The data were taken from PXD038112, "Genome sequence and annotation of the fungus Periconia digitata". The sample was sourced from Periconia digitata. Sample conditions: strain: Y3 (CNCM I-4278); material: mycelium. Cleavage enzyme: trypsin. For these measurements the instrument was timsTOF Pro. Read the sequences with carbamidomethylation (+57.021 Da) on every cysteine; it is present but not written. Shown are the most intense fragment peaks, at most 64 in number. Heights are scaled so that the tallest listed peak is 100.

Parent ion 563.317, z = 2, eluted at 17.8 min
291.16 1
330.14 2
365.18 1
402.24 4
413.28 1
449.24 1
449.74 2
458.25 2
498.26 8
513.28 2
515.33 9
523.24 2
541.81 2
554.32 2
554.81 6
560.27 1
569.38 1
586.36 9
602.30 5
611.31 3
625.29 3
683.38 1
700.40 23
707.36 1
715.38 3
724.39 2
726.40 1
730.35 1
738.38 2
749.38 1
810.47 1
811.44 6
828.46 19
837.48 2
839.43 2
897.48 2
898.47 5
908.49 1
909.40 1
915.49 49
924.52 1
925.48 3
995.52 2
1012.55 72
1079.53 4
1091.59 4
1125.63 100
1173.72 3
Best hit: LPSQNALINR, probability 99%
Modifications: none; Calculated monoisotopic mass: 1124.6302 Da; Backbone bonds with an ion: 8 of 9; Protein: Dihydroorotate dehydrogenase (quinone), mitochondrial (PDIGIT_LOCUS10199, A0A9W4ULJ8); Protein positions: 187-196; Residues whose order the peaks leave open: N9-R10
Peak identities: 330.14 -> internal SQN | 402.24 -> y3 | 449.24 -> y8-H2O++ | 449.74 -> y8-NH3++ | 458.25 -> y8++ | 498.26 -> y9-NH3++ | 515.33 -> y4 | 523.24 -> b5-NH3 | 554.32 -> prec-H2O++ | 554.81 -> prec-NH3++ | 586.36 -> y5 | 611.31 -> b6 | 683.38 -> y6-NH3 | 700.40 -> y6 | 707.36 -> b7-NH3 | 724.39 -> b7 | 811.44 -> y7-NH3 | 828.46 -> y7 | 837.48 -> b8 | 897.48 -> y8-H2O | 898.47 -> y8-NH3 | 915.49 -> y8 | 995.52 -> y9-NH3 | 1012.55 -> y9 | 1125.63 -> prec